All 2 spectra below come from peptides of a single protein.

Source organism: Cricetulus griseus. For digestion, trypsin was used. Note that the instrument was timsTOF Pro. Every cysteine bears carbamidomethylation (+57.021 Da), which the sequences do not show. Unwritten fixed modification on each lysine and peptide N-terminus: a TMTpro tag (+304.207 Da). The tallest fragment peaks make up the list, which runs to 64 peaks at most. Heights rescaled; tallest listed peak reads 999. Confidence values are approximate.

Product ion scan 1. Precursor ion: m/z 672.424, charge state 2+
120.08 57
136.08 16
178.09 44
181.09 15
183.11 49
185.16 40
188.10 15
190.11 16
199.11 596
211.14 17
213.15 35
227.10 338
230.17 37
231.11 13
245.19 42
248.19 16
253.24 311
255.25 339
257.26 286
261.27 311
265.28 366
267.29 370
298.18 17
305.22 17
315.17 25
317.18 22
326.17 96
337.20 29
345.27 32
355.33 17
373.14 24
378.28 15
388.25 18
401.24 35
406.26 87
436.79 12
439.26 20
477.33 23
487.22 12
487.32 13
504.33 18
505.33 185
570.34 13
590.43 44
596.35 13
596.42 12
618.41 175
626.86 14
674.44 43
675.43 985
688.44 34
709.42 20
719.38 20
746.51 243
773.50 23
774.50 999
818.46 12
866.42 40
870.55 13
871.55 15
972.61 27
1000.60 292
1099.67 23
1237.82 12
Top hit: TVLGVPEVLL - 0.99
Ion assignments: {"199.11": "int PE-28", "227.10": "int PE", "245.19": "y2", "326.17": "int VPE", "406.26": "b1", "439.26": "int PEVL", "477.33": "a2", "487.32": "b2-18", "505.33": "b2", "570.34": "y5", "618.41": "b3", "675.43": "b4", "746.51": "a5", "774.50": "b5", "871.55": "b6", "1000.60": "b7", "1099.67": "b8"}

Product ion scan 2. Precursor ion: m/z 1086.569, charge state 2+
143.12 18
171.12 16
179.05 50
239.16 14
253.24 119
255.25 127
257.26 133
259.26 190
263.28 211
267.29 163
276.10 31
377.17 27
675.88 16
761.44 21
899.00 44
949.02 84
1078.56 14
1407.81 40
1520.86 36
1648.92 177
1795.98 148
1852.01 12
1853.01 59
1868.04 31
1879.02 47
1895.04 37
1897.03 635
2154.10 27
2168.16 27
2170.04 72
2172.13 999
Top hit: KYESAYGIQFTPC - 0.99
Ion assignments: {"179.05": "y1", "276.10": "y2", "675.88": "b6(2+)", "949.02": "b11(2+)", "1520.86": "b8", "1648.92": "b9", "1795.98": "b10", "1879.02": "b11-18", "1897.03": "b11", "2172.13": "prec"}

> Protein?
Trifunctional enzyme subunit alpha, mitochondrial (Hadha, G3GXQ3).

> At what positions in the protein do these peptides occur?
TVLGVPEVLL (167-176), KYESAYGIQFTPC (735-747).

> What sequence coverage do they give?
Coverage = 23/763 residues = 3%.